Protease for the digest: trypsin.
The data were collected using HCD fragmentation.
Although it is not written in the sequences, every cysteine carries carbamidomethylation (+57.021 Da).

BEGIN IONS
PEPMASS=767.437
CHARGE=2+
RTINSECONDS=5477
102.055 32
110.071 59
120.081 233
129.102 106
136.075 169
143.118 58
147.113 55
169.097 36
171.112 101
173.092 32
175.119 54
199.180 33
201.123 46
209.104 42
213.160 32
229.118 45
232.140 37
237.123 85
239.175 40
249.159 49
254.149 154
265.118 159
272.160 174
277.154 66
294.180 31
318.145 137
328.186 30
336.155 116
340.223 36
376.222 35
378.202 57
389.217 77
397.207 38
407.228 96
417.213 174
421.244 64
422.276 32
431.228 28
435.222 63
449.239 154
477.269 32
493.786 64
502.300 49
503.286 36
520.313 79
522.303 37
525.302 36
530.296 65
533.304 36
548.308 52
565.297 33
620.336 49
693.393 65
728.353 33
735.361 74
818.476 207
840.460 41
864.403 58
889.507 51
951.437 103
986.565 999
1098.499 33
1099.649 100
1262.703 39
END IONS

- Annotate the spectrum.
  102.055 [Imm-E], 120.081 [Imm-F], 129.102 [y1-H2O], 136.075 [Imm-Y], 143.118 [a2], 147.113 [y1], 169.097 [int(PA)], 171.112 [b2], 173.092 [int(AT)], 237.123 [int(TY-CO)], 254.149 [b3-H2O], 265.118 [int(TY)], 272.160 [b3], 277.154 [y2-NH3], 294.180 [y2], 318.145 [int(ATY-H2O)], 336.155 [int(ATY)], 378.202 [int(TYL)], 397.207 [int(PEGL)], 407.228 [a4], 417.213 [b4-H2O], 422.276 [y3], 435.222 [b4], 449.239 [int(ATYL)], 493.786 [y9 2+], 520.313 [a5], 525.302 [int(PEGLK)], 530.296 [b5-H2O], 548.308 [b5], 565.297 [int(PAPEGL)], 818.476 [y7], 889.507 [y8], 986.565 [y9], 1099.649 [y10], 1262.703 [y11]

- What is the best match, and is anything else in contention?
  VATYLPAPEGLKFK [0.99]

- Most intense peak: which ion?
  m/z 986.565 = y9; the last 9 residues (PAPEGLKFK), charge 1+.

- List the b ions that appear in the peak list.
  b2, b3, b4 and b5.